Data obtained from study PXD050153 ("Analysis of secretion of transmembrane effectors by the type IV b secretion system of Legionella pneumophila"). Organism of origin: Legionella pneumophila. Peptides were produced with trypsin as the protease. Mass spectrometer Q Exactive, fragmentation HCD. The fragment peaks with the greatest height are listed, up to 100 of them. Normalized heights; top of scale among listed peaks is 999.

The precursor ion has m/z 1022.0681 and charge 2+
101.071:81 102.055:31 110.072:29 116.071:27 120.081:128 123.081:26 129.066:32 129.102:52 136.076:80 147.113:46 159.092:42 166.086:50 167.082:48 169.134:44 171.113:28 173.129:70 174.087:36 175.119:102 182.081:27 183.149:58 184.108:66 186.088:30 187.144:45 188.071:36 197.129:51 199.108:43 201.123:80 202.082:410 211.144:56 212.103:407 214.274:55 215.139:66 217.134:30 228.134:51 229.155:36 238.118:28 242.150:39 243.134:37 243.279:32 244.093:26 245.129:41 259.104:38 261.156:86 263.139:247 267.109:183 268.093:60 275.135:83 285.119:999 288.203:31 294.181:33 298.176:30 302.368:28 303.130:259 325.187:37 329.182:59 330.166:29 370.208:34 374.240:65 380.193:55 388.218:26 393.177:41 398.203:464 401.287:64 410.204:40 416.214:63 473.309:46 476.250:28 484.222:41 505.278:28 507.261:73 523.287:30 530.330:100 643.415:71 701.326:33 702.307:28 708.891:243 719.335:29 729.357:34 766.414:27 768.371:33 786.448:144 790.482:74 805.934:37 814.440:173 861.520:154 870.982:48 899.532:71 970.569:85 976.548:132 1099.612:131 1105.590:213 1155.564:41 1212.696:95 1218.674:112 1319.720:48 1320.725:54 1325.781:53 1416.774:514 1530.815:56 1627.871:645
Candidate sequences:
#1 SLQFNQLIEALGQQVINK (confidence 0.90)
Modified residues: none; Calculated mass: 2042.1160 Da; Error: +2.7 ppm; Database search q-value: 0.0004; Neutral mass: 2042.122 Da; Peptide ends: one end was not made by the enzyme; Residues the ladder does not order: S1-L2, N5-Q6, G12-Q14
Annotated peaks: y1 at 147.11 | y2 at 261.16 | y3 at 374.24 | y4 at 473.31 | y7 at 786.45 | y8 at 899.53 | y9 at 970.57 | y10 at 1099.61 | y11 at 1212.70 | y12 at 1325.78 | b2 at 201.12 | b3 at 329.18 | b4 at 476.25 | y1-18 at 129.10 | b6-17 at 701.33 | a2 at 173.13 | imm(Q) at 101.07 | imm(E) at 102.06 | imm(F) at 120.08